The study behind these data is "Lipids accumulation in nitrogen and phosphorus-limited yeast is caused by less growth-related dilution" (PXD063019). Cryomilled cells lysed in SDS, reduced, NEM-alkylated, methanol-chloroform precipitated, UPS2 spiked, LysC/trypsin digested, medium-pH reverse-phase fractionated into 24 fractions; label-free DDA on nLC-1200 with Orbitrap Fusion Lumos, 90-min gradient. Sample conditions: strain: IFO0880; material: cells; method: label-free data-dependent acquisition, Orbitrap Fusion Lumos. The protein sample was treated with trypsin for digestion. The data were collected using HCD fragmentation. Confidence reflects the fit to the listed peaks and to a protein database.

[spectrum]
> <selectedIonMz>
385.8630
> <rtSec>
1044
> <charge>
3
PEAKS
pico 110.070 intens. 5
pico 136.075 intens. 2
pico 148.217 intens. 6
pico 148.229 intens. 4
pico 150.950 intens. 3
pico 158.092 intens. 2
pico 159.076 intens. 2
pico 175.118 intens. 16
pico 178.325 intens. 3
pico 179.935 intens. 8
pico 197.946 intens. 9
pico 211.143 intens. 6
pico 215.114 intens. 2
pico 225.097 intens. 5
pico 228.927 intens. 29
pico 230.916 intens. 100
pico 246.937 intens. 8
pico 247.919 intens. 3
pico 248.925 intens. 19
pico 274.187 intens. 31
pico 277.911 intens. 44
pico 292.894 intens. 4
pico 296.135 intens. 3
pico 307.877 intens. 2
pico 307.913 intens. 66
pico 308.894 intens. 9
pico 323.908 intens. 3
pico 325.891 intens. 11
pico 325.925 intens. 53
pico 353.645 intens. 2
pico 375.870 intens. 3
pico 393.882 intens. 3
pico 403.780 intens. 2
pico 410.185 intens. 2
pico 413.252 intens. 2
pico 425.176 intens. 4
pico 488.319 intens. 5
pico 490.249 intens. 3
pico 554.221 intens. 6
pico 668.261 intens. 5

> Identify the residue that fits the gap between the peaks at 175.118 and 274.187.
Between the peaks lies a gap of 99.069, matching valine (V), for which the residue mass is 99.068.

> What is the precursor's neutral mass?
That works out to 1154.567 Da: (m/z − 1.00728) × 3.

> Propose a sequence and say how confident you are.
ASHEENTLVR
Confidence in the match: almost certain
Lower-ranked matches: none

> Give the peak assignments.
H immonium at 110.070, y1-NH3 at 158.092, b2 at 159.076, y1 at 175.118, y2 at 274.187, b3 at 296.135, b4 at 425.176, y4 at 488.319, y8-H2O^2 at 490.249, b5 at 554.221, b6 at 668.261